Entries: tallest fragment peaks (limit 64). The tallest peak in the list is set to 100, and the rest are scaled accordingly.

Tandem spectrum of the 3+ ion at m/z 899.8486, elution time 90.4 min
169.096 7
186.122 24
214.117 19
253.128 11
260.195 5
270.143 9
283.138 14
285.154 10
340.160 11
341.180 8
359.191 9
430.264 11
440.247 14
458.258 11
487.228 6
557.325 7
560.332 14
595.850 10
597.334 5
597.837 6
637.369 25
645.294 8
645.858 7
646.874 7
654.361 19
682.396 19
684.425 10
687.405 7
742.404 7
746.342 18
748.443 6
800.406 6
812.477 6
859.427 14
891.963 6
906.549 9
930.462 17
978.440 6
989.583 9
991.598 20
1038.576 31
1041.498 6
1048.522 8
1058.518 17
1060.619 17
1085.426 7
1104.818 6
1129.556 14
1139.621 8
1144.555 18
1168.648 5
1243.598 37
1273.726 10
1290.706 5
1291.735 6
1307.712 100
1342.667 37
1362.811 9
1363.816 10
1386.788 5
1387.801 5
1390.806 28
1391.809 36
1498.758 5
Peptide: (cam)-GVAGALRPLVQATVPATPEQPVLDLK
Confidence: uncertain, 55%
Observed mass: 2696.524 Da
Matched peaks:
* 169.096 = internal PA
* 186.122 = a2
* 214.117 = b2
* 260.195 = y2
* 270.143 = internal PAT
* 285.154 = b3
* 560.332 = b11++
* 595.850 = b12++
* 637.369 = b13-H2O++
* 654.361 = y12++
* 682.396 = b7
* 684.425 = y6
* 812.477 = y7
* 991.598 = b10
* 1038.576 = y9
* 1139.621 = y10
* 1273.726 = b13-H2O
* 1291.735 = b13
* 1307.712 = y12
* 1362.811 = a14
* 1363.816 = a14 iso1
* 1390.806 = b14
* 1391.809 = b14 iso1

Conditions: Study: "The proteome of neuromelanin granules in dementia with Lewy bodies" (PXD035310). The sample was obtained from Homo sapiens. The protein sample was treated with trypsin for digestion. Instrument = Orbitrap Fusion Lumos; fragmentation = HCD.